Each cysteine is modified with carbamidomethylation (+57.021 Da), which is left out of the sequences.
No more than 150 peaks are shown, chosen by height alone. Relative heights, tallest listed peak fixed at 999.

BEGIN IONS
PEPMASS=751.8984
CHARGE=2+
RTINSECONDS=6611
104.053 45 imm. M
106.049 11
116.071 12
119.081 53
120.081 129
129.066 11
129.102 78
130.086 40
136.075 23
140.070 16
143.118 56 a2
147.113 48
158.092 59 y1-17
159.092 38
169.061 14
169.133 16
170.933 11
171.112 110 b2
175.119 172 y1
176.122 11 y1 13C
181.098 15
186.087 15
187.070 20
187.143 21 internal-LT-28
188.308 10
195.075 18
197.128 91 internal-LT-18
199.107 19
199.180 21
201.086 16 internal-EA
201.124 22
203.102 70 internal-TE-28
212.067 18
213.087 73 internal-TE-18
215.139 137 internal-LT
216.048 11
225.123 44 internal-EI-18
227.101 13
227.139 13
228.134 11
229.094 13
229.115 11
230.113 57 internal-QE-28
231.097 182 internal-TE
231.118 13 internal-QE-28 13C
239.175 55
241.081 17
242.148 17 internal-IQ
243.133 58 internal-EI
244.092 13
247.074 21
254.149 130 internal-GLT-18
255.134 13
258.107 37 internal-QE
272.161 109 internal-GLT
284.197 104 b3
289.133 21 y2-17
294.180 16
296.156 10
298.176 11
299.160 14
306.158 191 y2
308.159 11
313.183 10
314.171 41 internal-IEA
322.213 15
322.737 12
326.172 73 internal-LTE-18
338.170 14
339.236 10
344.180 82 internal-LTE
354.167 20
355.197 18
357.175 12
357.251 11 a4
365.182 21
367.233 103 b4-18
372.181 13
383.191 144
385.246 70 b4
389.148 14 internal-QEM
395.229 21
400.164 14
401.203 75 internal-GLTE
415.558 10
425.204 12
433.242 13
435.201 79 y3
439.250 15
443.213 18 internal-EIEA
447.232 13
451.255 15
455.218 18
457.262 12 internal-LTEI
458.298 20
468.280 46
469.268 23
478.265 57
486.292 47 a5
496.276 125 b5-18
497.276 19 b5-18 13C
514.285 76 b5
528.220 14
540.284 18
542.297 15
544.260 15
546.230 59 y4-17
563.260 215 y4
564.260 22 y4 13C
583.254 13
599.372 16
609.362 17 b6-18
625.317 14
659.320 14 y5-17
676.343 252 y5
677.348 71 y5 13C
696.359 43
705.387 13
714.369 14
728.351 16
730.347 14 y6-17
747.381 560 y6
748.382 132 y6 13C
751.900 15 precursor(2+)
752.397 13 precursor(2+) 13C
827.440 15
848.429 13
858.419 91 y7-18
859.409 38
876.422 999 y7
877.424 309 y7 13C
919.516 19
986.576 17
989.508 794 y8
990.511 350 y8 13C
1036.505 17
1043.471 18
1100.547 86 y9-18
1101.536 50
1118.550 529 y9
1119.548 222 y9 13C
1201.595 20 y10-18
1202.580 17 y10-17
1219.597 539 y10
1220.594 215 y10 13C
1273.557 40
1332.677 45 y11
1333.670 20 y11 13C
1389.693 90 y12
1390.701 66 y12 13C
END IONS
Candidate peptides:
1) LGLTEIEAIQEMR (very high, 99%)
Modifications: none | Molecular formula: C64H111N17O22S | Precursor error: +0.8 ppm | Intensity explained: 82% | Bonds covered: 12 of 12 | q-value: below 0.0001

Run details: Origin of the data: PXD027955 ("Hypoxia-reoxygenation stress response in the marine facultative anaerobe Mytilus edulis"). The sample analysed here came from Mytilus edulis. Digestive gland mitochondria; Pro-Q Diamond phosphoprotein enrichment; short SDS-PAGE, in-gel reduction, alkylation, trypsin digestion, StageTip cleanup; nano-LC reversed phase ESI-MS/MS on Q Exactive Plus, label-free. Recorded for this sample: material: digestive gland mitochondria; extract: phosphoprotein enrichment; treatment: hypoxia-reoxygenation (10 min anoxia, 15 min reoxygenation). Peptides were generated by digestion with trypsin.